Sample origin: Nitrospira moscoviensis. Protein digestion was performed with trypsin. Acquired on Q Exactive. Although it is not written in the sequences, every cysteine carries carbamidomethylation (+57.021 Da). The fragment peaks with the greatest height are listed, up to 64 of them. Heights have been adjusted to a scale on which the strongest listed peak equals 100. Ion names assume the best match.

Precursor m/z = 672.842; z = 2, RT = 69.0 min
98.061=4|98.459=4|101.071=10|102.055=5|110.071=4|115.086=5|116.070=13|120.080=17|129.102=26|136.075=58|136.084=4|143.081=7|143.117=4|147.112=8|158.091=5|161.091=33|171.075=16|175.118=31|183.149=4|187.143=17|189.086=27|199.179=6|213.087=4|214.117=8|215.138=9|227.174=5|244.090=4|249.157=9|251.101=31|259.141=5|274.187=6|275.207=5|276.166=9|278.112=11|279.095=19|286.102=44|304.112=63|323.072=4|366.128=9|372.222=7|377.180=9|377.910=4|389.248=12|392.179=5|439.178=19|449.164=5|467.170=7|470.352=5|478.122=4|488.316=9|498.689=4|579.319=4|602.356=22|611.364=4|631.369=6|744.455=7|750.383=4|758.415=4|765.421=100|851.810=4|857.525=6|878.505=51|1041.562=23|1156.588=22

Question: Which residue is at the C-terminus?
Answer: R, arginine.

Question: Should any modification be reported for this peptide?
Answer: The answer is no.

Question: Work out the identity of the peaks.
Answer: 175.118: y1+ | 276.166: y2+ | 389.248: y3+ | 488.316: y4+ | 602.356: y5+ | 765.421: y6+ | 878.505: y7+ | 1041.562: y8+ | 1156.588: y9+ | 189.086: b2+ | 304.112: b3+ | 467.170: b4+ | 158.091: y1-NH3+ | 259.141: y2-NH3+ | 372.222: y3-NH3+ | 171.075: b2-H2O+ | 286.102: b3-H2O+ | 449.164: b4-H2O+ | 161.091: a2+ | 439.178: a4+ | 187.143: LT-CO internal | 214.117: NV internal | 215.138: LT internal | 251.101: DY-CO internal | 278.112: YN internal | 279.095: DY internal | 366.128: SDY internal | 377.180: YNV internal | 392.179: DYI internal | 136.075: immonium Y

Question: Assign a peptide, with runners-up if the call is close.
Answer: TSDYIYNVLTR 0.99

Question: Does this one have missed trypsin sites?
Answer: No.

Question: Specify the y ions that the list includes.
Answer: y1, y2, y3, y4, y5, y6, y7, y8 and y9.

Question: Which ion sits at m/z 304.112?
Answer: m/z 304.112, ion b3+, the first 3 residues (TSD), charge 1+.